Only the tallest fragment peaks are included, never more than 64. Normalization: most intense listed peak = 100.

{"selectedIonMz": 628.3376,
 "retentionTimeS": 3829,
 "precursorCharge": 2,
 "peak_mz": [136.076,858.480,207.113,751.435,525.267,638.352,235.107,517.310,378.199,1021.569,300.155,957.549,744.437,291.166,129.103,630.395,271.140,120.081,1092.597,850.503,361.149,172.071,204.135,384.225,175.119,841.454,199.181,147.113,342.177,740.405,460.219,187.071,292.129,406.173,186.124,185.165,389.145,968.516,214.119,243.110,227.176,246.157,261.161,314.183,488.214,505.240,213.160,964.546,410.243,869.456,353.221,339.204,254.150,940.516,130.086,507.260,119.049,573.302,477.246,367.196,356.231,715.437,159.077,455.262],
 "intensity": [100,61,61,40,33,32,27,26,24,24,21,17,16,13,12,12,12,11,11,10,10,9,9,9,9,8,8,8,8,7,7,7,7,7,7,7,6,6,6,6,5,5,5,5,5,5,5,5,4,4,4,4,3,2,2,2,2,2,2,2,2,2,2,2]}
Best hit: YAGNVIIFSSGK (99%)
PTMs: none | Elemental formula: C58H90N14O17 | Calculated mass: 1254.6608 Da | Precursor error: -0.2 ppm | Cleavages seen: 11 of 11 | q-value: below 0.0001 | Organism: Solanum lycopersicum | Precursor neutral mass: 1254.661 Da
Assignments:
m/z 120.081: immonium F
m/z 129.103: y1-H2O
m/z 130.086: y1-NH3
m/z 136.076: immonium Y
m/z 147.113: y1
m/z 172.071: int. GN
m/z 185.165: int. VI-CO
m/z 186.124: y2-H2O
m/z 199.181: int. II-CO
m/z 204.135: y2
m/z 207.113: a2
m/z 213.160: int. VI
m/z 214.119: int. NV
m/z 227.176: int. II
m/z 235.107: b2
m/z 243.110: int. AGN
m/z 261.161: int. IF
m/z 271.140: int. GNV
m/z 291.166: y3
m/z 292.129: b3
m/z 342.177: int. AGNV
m/z 378.199: y4
m/z 384.225: int. GNVI
m/z 389.145: b4-NH3
m/z 406.173: b4
m/z 477.246: a5
m/z 488.214: b5-NH3
m/z 505.240: b5
m/z 507.260: y5-H2O
m/z 525.267: y5
m/z 638.352: y6
m/z 751.435: y7
m/z 850.503: y8
m/z 964.546: y9
m/z 1021.569: y10
m/z 1092.597: y11
Apparently also in the isolation window: ADLVNNLGTIAR, 2+, precursor 628.85. Ions: y1 175.119, b2 187.071, y2 246.157, b3 300.155, y5 517.310, y6 630.395, y7 744.437, y8 858.480, y9 957.549

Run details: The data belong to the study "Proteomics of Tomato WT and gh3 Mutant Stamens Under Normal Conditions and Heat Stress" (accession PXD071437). The analysed material came from Solanum lycopersicum. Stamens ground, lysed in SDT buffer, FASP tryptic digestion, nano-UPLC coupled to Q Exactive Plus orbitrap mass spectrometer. The peptides come from proteins digested with trypsin.